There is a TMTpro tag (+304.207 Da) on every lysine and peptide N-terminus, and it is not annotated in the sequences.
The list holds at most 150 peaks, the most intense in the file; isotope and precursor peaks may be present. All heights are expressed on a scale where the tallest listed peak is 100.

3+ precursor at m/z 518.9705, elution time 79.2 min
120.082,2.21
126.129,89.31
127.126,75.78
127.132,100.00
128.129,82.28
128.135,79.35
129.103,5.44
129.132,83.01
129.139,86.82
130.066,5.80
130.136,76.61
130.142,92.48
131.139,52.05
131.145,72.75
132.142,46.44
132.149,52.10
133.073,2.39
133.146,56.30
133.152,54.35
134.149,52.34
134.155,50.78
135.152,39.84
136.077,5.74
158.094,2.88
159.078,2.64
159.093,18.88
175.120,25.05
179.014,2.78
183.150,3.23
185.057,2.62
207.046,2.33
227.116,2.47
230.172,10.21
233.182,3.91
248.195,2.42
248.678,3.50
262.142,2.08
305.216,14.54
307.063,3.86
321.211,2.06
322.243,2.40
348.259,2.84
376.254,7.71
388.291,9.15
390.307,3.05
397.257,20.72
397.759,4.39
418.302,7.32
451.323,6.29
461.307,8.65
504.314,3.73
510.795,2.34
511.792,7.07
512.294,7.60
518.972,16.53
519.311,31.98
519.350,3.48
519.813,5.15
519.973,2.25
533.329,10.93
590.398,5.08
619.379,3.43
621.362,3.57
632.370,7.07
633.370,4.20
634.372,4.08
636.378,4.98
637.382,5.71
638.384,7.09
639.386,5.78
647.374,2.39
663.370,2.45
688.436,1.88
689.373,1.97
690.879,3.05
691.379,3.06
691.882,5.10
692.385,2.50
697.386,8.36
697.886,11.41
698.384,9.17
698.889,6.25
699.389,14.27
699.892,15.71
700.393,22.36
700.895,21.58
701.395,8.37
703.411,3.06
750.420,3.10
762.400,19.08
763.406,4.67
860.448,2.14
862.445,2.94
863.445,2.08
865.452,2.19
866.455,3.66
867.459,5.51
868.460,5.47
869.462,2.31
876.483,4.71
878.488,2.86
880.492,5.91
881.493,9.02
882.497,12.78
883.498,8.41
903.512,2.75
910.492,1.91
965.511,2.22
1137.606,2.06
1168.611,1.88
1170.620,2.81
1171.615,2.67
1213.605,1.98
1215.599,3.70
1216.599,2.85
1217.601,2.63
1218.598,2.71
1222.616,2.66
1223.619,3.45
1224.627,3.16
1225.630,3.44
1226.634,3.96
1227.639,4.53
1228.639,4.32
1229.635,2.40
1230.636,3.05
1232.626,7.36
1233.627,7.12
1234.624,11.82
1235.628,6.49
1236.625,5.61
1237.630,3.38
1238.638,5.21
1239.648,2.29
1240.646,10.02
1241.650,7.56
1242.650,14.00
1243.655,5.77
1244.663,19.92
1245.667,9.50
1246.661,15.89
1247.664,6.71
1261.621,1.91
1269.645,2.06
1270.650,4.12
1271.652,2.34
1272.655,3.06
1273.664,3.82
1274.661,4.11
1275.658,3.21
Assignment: IDNDWKR
Probability: 95%
PTMs: only the fixed ones
Formula: C57[13C]14H113N15[15N]4O19
Calculated monoisotopic mass: 1553.8811 Da
Precursor mass error: +5.5 ppm
Bonds covered: 5 of 6
Protein's organism: Mus musculus
Precursor neutral mass: 1553.890 Da
Stretches of unproven order: W5-K6
Assignments: 126.13 = reporter, 127.13 = reporter, 127.13 = reporter, 128.13 = reporter, 128.14 = reporter, 129.13 = reporter, 129.14 = reporter, 130.14 = reporter, 130.14 = reporter, 131.14 = reporter, 131.15 = reporter, 132.14 = reporter, 132.15 = reporter, 133.15 = reporter, 133.15 = reporter, 134.15 = reporter, 134.16 = reporter, 135.15 = reporter, 158.09 = y1-NH3, 159.09 = Imm-W, 175.12 = y1, 305.22 = whole tag, 390.31 = a1, 397.26 = y3++, 397.76 = y3++ isotope, 418.30 = b1, 511.79 = y5++, 512.29 = y5++ isotope, 518.97 = p+++, 533.33 = b2, 590.40 = y2-NH3, 619.38 = a3, 647.37 = b3, 762.40 = b4, 763.41 = b4 isotope, 1137.61 = y6

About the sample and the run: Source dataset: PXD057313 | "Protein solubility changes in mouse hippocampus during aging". The material is from Mus musculus. Recorded for this sample: run type: fraction series; material: hippocampus; fraction: 1. Cleavage enzyme: trypsin. Instrument: Orbitrap Exploris 480; fragmentation: HCD.